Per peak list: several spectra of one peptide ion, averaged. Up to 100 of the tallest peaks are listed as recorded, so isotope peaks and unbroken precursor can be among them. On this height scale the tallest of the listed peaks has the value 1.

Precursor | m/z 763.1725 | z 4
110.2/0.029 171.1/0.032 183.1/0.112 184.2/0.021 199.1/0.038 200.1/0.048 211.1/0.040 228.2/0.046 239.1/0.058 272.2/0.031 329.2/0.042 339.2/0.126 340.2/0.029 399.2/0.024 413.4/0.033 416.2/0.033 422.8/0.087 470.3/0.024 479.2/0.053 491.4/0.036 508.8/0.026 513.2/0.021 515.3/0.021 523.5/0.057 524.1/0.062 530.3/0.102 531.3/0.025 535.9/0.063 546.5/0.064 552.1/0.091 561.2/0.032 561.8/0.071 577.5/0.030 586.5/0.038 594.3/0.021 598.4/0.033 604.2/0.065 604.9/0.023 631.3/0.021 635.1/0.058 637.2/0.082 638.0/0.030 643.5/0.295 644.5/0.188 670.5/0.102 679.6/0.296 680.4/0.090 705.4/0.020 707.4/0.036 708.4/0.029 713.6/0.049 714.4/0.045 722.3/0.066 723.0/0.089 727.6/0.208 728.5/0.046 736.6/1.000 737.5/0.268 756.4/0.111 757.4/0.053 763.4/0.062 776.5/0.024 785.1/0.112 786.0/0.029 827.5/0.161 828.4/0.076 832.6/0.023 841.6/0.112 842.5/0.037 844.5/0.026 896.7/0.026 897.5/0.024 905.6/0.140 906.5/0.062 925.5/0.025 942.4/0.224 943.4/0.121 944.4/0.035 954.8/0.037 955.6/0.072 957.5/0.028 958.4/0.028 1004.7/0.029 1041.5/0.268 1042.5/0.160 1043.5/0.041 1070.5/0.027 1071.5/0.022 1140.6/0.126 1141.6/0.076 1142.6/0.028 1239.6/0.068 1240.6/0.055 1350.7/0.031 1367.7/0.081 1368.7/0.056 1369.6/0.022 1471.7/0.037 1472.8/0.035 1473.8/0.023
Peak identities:
272.2	y2
329.2	y3
416.2	y4
239.1	b2
594.3	b5
707.4	b6
844.5	b7
422.8	b7(2+)
957.5	b8
1070.5	b9
679.6	b12(2+)
1471.7	b13
736.6	b13(2+)
785.1	b14(2+)
841.6	b15(2+)
905.6	b16(2+)
637.2	b17(3+)
1004.7	b18(2+)
399.2	y4-17
513.2	y5-18
925.5	y9-18
1350.7	y13-18
211.1	a2
670.5	b12-18(2+) or b18(3+)
1071.5	b9 M+1
1472.8	b13 M+1
Hits:
  HTLEIIHLLTDANPIQVVVDAIIN[Deamidated]SGPR (toss-up)
  HTLEIIHLLTDANPIQ[Deamidated]VVVDAIINSGPR (long shot)
  HTLEIIHLLTDAN[Deamidated]PIQVVVDAIINSGPR (long shot)
Localization is not certain.

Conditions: The sample was prepared from Zea mays. The peptide ions were fragmented by HCD. Expect fragment mass errors of up to 0.5 m/z.